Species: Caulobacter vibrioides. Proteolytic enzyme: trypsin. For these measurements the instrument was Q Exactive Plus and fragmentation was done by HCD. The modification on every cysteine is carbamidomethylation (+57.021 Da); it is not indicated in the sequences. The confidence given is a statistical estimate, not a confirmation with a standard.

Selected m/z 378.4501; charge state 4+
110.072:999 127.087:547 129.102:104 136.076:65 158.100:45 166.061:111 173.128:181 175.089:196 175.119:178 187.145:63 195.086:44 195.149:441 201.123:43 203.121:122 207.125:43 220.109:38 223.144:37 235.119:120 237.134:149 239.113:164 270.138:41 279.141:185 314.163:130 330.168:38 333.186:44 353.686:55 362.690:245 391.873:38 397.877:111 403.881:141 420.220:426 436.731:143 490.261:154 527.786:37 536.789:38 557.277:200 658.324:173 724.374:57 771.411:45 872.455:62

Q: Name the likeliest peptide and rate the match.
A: AMVHTVTLTHSSAR - confident

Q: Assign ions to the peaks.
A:
imm(H)	110.072
internal TV-CO	173.128
a2+	175.089
y1+	175.119
internal TV	201.123
b4++	220.109
internal VH	237.134
internal HT	239.113
y5-H2O++	270.138
y5++	279.141
y3+	333.186
y11+++	403.881
y4+	420.220
y8++	436.731
y10-H2O++	527.786
y10++	536.789
y5+	557.277
y6+	658.324
y7+	771.411
y8+	872.455

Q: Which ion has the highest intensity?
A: m/z 110.072 = imm(H); the immonium ion of histidine.